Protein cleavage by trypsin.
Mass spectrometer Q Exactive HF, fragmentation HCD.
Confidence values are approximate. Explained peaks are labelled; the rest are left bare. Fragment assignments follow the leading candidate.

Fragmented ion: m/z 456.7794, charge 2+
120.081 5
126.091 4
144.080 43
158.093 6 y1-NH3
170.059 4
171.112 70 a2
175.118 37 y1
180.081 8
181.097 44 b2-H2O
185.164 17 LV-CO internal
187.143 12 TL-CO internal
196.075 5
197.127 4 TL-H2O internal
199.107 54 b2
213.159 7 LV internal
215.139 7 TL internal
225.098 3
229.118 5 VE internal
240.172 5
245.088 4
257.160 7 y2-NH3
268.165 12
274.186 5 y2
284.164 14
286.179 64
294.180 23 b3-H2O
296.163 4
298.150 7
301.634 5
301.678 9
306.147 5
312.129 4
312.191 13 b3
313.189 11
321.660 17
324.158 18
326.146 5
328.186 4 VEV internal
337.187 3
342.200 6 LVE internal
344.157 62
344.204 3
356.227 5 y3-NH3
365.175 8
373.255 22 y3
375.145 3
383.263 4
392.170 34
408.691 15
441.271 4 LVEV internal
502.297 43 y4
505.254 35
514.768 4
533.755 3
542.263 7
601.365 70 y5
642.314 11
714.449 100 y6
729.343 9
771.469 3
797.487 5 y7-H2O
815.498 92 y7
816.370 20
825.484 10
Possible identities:
1) PTLVEVVR [firm]
Mods: none
Chemical formula: C41H73N11O12
Theoretical neutral mass: 911.5440 Da
Mass error: +0.3 ppm
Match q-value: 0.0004
Order taken from the database: none